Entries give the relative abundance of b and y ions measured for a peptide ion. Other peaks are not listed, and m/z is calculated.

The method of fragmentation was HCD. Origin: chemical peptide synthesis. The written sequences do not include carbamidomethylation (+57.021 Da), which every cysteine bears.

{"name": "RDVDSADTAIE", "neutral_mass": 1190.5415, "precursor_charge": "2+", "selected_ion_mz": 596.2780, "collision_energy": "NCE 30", "peak_list": [[148.060, 22, "y(1)"], [261.145, 29, "y(2)"], [322.654, 2, "b(6)^2+"], [380.167, 4, "b(7)^2+"], [430.691, 16, "b(8)^2+"], [466.209, 5, "b(9)^2+"], [486.231, 6, "b(4)"], [522.751, 1, "b(10)^2+"], [573.263, 3, "b(5)"], [644.300, 7, "b(6)"], [759.327, 19, "b(7)"], [860.374, 18, "b(8)"], [931.412, 100, "b(9)"], [1044.496, 13, "b(10)"]]}

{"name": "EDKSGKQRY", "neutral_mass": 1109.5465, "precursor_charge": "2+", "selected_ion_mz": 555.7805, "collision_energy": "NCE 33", "peak_list": [[338.182, 9, "y(2)"], [369.698, 7, "y(6)^2+"], [373.172, 4, "b(3)"], [433.746, 63, "y(7)^2+"], [460.204, 8, "b(4)"], [465.244, 45, "b(8)^2+"], [466.241, 19, "y(3)"], [491.259, 28, "y(8)^2+"], [594.336, 7, "y(4)"], [651.357, 57, "y(5)"], [738.389, 100, "y(6)"], [866.484, 10, "y(7)"]]}

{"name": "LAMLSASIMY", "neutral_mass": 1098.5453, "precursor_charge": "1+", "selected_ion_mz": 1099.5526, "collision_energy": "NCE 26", "peak_list": [[185.128, 5, "b(2)"], [313.122, 15, "y(2)"], [316.169, 43, "b(3)"], [426.206, 5, "y(3)"], [429.253, 34, "b(4)"], [513.238, 3, "y(4)"], [516.285, 39, "b(5)"], [584.275, 5, "y(5)"], [587.322, 56, "b(6)"], [671.307, 8, "y(6)"], [674.354, 100, "b(7)"], [784.391, 7, "y(7)"], [787.438, 66, "b(8)"], [915.431, 7, "y(8)"], [918.479, 43, "b(9)"]]}

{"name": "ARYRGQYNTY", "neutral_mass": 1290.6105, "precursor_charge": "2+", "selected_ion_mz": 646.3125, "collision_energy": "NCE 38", "peak_list": [[182.081, 100, "y(1)"], [228.146, 38, "b(2)"], [283.129, 94, "y(2)"], [302.669, 38, "b(5)^2+"], [366.699, 31, "b(6)^2+"], [391.209, 12, "b(3)"], [397.172, 6, "y(3)"], [448.230, 22, "b(7)^2+"], [505.252, 91, "b(8)^2+"], [555.776, 44, "b(9)^2+"], [604.331, 53, "b(5)"], [610.794, 9, "y(9)^2+"], [732.390, 9, "b(6)"], [895.453, 28, "b(7)"], [901.416, 22, "y(7)"], [1009.496, 6, "b(8)"], [1064.480, 62, "y(8)"]]}

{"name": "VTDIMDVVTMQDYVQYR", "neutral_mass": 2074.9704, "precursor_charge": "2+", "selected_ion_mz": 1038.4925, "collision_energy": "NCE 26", "peak_list": [[175.119, 11, "y(1)"], [201.123, 7, "b(2)"], [316.150, 31, "b(3)"], [338.182, 9, "y(2)"], [429.234, 21, "b(4)"], [466.241, 21, "y(3)"], [565.309, 8, "y(4)"], [675.302, 24, "b(6)"], [728.373, 10, "y(5)"], [774.370, 33, "b(7)"], [843.400, 12, "y(6)"], [873.439, 11, "b(8)"], [971.458, 50, "y(7)"], [974.486, 9, "b(9)"], [1102.499, 44, "y(8)"], [1203.546, 100, "y(9)"], [1302.615, 87, "y(10)"], [1401.683, 19, "y(11)"], [1516.710, 35, "y(12)"], [1647.750, 29, "y(13)"]]}

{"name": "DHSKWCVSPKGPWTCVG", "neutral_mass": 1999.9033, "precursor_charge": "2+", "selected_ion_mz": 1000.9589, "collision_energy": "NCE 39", "peak_list": [[253.093, 100, "b(2)"], [335.138, 4, "y(3)"], [340.125, 26, "b(3)"], [436.186, 2, "y(4)"], [468.220, 7, "b(4)"], [549.245, 1, "b(9)^2+"], [654.299, 7, "b(5)"], [719.318, 3, "y(6)"], [776.340, 2, "y(7)"], [814.330, 5, "b(6)"], [904.435, 3, "y(8)"], [913.398, 4, "b(7)"], [1001.487, 9, "y(9)"], [1088.519, 2, "y(10)"]]}

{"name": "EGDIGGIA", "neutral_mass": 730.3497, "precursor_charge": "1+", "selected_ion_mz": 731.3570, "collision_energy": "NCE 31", "peak_list": [[203.139, 13, "y(2)"], [302.098, 100, "b(3)"], [317.182, 10, "y(4)"], [415.182, 18, "b(4)"], [472.204, 11, "b(5)"], [529.225, 66, "b(6)"], [642.309, 28, "b(7)"]]}

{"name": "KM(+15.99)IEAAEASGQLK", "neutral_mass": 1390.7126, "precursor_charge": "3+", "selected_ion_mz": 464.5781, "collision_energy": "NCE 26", "peak_list": [[147.113, 9, "y(1)"], [259.636, 3, "b(4)^2+"], [260.197, 11, "y(2)"], [266.658, 13, "y(5)^2+"], [276.138, 2, "b(2)"], [295.154, 8, "b(5)^2+"], [302.177, 14, "y(6)^2+"], [330.673, 10, "b(6)^2+"], [366.698, 2, "y(7)^2+"], [388.255, 3, "y(3)"], [389.222, 5, "b(3)"], [395.194, 14, "b(7)^2+"], [402.217, 2, "y(8)^2+"], [430.713, 4, "b(8)^2+"], [445.277, 46, "y(4)"], [474.229, 3, "b(9)^2+"], [518.264, 16, "b(4)"], [532.309, 100, "y(5)"], [589.301, 77, "b(5)"], [603.346, 97, "y(6)"], [660.339, 69, "b(6)"], [732.389, 31, "y(7)"], [789.381, 41, "b(7)"], [803.426, 3, "y(8)"], [860.418, 5, "b(8)"]]}

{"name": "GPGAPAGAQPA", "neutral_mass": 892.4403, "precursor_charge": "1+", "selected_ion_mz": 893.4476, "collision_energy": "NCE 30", "peak_list": [[155.081, 3, "b(2)"], [187.108, 13, "y(2)"], [212.103, 4, "b(3)"], [283.140, 24, "b(4)"], [315.166, 8, "y(3)"], [380.193, 20, "b(5)"], [443.225, 3, "y(5)"], [451.230, 39, "b(6)"], [508.251, 24, "b(7)"], [579.289, 40, "b(8)"], [611.315, 91, "y(7)"], [682.352, 6, "y(8)"], [707.347, 100, "b(9)"], [804.400, 4, "b(10)"], [836.426, 4, "y(10)"]]}

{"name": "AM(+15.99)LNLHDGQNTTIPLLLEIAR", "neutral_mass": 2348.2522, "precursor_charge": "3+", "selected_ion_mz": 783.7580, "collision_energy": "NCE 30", "peak_list": [[175.119, 3, "y(1)"], [219.080, 11, "b(2)"], [246.156, 1, "y(2)"], [332.164, 5, "b(3)"], [359.240, 3, "y(3)"], [446.207, 1, "b(4)"], [462.797, 17, "y(8)^2+"], [488.283, 4, "y(4)"], [498.732, 2, "b(9)^2+"], [555.753, 6, "b(10)^2+"], [601.367, 10, "y(5)"], [606.277, 5, "b(11)^2+"], [696.350, 3, "b(6)"], [714.451, 15, "y(6)"], [811.377, 2, "b(7)"], [827.535, 6, "y(7)"], [868.398, 1, "b(8)"], [924.588, 100, "y(8)"], [996.457, 5, "b(9)"], [1037.672, 7, "y(9)"], [1110.500, 2, "b(10)"], [1138.719, 5, "y(10)"], [1312.595, 2, "b(12)"], [1425.679, 2, "b(13)"]]}

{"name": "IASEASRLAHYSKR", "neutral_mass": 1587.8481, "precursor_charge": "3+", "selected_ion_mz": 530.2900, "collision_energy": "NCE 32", "peak_list": [[175.119, 7, "y(1)"], [185.128, 12, "b(2)"], [345.688, 2, "y(5)^2+"], [390.246, 1, "y(3)"], [518.780, 1, "b(10)^2+"], [553.309, 4, "y(4)"], [559.315, 3, "y(9)^2+"], [594.833, 12, "y(10)^2+"], [659.355, 10, "y(11)^2+"], [690.368, 3, "y(5)"], [702.871, 100, "y(12)^2+"], [715.373, 1, "b(7)"], [738.389, 79, "y(13)^2+"], [874.489, 1, "y(7)"], [899.495, 2, "b(9)"]]}

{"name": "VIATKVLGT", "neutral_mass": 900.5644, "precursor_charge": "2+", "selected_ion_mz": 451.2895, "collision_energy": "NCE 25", "peak_list": [[120.066, 5, "y(1)"], [177.087, 5, "y(2)"], [213.160, 83, "b(2)"], [284.197, 7, "b(3)"], [345.213, 1, "y(7)^2+"], [385.245, 1, "b(4)"], [389.239, 1, "y(4)"], [401.755, 7, "y(8)^2+"], [513.340, 18, "b(5)"], [517.334, 5, "y(5)"], [612.408, 2, "b(6)"], [618.382, 13, "y(6)"], [689.419, 100, "y(7)"], [725.492, 3, "b(7)"], [782.513, 1, "b(8)"], [802.503, 7, "y(8)"]]}